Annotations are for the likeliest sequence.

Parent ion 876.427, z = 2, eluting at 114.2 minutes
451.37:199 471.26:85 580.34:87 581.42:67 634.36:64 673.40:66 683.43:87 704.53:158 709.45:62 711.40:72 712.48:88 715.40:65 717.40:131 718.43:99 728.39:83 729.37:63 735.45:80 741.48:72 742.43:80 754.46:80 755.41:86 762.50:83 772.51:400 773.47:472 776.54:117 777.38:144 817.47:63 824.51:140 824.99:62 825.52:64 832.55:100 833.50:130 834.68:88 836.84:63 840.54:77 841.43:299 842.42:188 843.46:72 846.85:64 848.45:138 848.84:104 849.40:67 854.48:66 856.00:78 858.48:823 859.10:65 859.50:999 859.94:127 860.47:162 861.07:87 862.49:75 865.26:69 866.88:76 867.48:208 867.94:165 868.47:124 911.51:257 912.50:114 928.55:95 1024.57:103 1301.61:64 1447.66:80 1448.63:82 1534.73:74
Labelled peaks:
m/z 451.37: y1
m/z 471.26: b4
m/z 580.34: y2
m/z 709.45: y3
m/z 711.40: b6-NH3
m/z 728.39: b6
m/z 762.50: y10 2+
m/z 824.51: y4
m/z 841.43: b7
m/z 842.42: b7 13C
m/z 867.48: precursor-H2O 2+
m/z 911.51: y5
m/z 912.50: y5 13C
m/z 928.55: b8
m/z 1024.57: y6
m/z 1301.61: b11
Likeliest peptide: [Acetyl]-ADLEEQLSDEEK[iTRAQ8plex]
Confidence: almost certain, 99%
Monoisotopic mass: 1750.8416 Da
Matched intensity: 24%
Cleavages seen: 8 of 11
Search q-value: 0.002
Protein match: F-actin-capping protein subunit alpha-2 (Capza2, Q3T1K5)
Organism: Rattus norvegicus
Order not shown by the fragments: A1-D2, L3-E4, E5-Q6

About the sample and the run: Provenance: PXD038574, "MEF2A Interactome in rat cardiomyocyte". Sample organism: Rattus norvegicus. Recorded for this sample: strain: Sprague Dawley; material: primary neonatal cardiomyocytes; treatment: anti-Flag immunoprecipitation; medium: DMEM/F12 with 10% fetal bovine serum; mixed conditions: 3 Flag-MEF2A transfected and 3 non-transfected control IPs. Proteins were proteolysed with trypsin. Mass spectrometer Orbitrap Fusion, fragmentation CID. MS2 resolution: low (0.5 m/z tolerance).